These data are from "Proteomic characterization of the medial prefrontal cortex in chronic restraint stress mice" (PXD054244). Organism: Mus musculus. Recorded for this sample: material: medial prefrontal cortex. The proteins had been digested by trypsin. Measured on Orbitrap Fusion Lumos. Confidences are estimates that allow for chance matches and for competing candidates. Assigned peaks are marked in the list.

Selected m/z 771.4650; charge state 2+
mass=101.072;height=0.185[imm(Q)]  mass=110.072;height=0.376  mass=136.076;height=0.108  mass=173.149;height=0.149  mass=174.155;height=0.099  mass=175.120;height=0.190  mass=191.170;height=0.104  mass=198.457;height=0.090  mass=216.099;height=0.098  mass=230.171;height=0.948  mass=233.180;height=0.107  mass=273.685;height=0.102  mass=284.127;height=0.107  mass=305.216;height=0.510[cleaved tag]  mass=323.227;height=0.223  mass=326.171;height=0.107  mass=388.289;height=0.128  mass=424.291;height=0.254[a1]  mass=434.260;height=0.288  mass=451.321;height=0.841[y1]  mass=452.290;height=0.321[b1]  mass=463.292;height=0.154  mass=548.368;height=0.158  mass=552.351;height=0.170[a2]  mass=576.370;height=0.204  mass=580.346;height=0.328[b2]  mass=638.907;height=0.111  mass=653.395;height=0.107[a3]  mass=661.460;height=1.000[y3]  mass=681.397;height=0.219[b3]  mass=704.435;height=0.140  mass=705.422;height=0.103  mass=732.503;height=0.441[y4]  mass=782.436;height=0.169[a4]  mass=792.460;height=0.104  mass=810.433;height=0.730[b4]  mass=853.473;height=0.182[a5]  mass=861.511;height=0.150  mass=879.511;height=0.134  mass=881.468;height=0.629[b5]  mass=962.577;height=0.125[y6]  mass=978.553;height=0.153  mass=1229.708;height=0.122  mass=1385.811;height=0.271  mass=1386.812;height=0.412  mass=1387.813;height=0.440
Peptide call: (+304.21)-FQTEAPLK(+304.21) [99%]
Mods: a TMTpro tag on the N-terminus and a TMTpro tag on K8; Calculated monoisotopic mass: 1540.9110 Da; Explained intensity: 51%; Bond coverage: 6 of 7; Protein match: Calcium-transporting ATPase (Atp2b4, E9Q828); Residues: 1111-1118; Observed mass: 1540.915 Da; Stretches of unproven order: P6-L7